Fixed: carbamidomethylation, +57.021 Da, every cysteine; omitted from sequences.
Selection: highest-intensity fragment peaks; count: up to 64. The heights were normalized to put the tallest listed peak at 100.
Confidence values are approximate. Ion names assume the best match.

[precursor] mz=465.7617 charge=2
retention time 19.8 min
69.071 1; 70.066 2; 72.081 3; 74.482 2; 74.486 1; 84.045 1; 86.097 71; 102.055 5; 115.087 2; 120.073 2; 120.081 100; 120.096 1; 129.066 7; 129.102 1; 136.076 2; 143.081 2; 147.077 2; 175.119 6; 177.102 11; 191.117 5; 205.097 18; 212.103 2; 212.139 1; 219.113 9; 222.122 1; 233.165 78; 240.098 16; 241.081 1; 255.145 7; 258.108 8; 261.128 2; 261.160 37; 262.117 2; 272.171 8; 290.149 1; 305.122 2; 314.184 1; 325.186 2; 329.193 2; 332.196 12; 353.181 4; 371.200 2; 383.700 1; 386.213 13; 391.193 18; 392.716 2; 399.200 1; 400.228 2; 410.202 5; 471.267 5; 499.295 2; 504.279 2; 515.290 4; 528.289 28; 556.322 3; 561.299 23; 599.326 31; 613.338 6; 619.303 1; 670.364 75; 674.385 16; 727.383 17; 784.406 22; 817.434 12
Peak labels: {"175.119": "y(1) +R", "272.171": "y(2) +P", "400.228": "y(3) +Q", "471.267": "y(4) +A", "528.289": "y(5) +G", "599.326": "y(6) +A", "670.364": "y(7) +A", "817.434": "y(8) +F", "261.160": "b(2) +IF", "332.196": "b(3) +A", "255.145": "y(2)-NH3", "314.184": "b(3)-H2O", "233.165": "a(2)", "115.087": "AA-CO internal", "129.066": "AG internal", "143.081": "AA internal", "191.117": "FA-CO internal", "219.113": "FA internal", "290.149": "FAA internal", "70.066": "imm P", "84.045": "imm Q-NH3", "86.097": "imm L/I", "120.081": "imm F"}
Putative peptide: IFAAGAQPR (99%)
Modifications: none
Calculated mass: 929.5083 Da
Mass error: +0.6 ppm
Bond coverage: 8 of 8
Protein match: Fatty acid synthase (PSYICH_LOCUS15116, A0A9P0DBQ1)
Location: 817-825
Organism: Psylliodes chrysocephalus
Further peaks fit a co-eluting peptide: EQLGISER/2 at m/z 466.25, with b(2) 258.108, y(3) 391.193, y(4) 504.279, y(5) 561.299, y(6) 674.385

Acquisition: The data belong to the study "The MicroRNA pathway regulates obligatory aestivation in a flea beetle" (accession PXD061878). Sampled organism(s): Psylliodes chrysocephalus. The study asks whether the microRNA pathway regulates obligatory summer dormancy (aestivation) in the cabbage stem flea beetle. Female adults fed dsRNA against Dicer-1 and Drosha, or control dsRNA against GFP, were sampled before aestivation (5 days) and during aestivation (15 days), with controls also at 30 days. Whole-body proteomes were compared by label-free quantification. The sample: material: whole body, adult females (pool of 4). Proteolytic enzyme: trypsin. The mass spectrometer used was Q Exactive, with HCD as the fragmentation method.